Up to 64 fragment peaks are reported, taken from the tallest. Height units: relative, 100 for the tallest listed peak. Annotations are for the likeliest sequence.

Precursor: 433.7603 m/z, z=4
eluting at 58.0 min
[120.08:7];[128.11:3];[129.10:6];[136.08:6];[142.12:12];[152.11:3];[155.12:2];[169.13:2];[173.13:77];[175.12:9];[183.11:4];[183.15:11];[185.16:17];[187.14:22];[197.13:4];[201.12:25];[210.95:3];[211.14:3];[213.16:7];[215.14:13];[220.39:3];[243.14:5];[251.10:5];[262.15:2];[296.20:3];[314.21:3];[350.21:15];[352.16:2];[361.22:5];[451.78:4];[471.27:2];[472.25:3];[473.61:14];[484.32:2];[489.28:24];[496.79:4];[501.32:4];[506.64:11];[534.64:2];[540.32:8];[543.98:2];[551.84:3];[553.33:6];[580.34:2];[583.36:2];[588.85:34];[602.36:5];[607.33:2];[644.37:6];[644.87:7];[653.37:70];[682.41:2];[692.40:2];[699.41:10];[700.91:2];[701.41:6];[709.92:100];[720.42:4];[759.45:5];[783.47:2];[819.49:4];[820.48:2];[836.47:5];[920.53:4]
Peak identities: 173.13 = internal TV-CO | 175.12 = y1 | 183.11 = internal TV-H2O | 183.15 = internal PI-CO | 185.16 = internal VL-CO | 187.14 = a2 | 197.13 = b2-H2O | 201.12 = internal TV | 211.14 = internal PI | 213.16 = internal VL | 215.14 = b2 | 243.14 = internal LE | 262.15 = y2 | 296.20 = b3-H2O | 314.21 = b3 | 350.21 = y6²⁺ | 361.22 = y3 | 471.27 = y4-H2O | 472.25 = y4-NH3 | 473.61 = y12³⁺ | 489.28 = y4 | 496.79 = y8²⁺ | 506.64 = y13³⁺ | 540.32 = y14³⁺ | 553.33 = y9²⁺ | 580.34 = y10-NH3²⁺ | 588.85 = y10²⁺ | 602.36 = y5 | 644.37 = y11-H2O²⁺ | 644.87 = y11-NH3²⁺ | 653.37 = y11²⁺ | 699.41 = y6 | 700.91 = y12-H2O²⁺ | 701.41 = y12-NH3²⁺ | 709.92 = y12²⁺ | 759.45 = y13²⁺ | 836.47 = y7
Putative peptide: ITVLEALRHPIQVSR, 99%
Elemental formula: C77H134N24O21
Calculated mass: 1731.0155 Da
Precursor error: -2.0 ppm
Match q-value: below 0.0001
Order not fixed by the main ion series: none

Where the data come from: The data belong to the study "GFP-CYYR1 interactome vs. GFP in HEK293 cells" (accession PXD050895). Sample organism: Homo sapiens. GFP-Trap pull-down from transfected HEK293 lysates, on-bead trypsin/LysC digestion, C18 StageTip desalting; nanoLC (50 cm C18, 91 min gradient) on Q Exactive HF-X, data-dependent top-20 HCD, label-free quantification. Conditions of this sample: strain: HEK293; material: cell lysate; extract: GFP-Trap affinity pull-down. The protease used was trypsin. Fragment spectra were generated by HCD and measured on Q Exactive HF-X.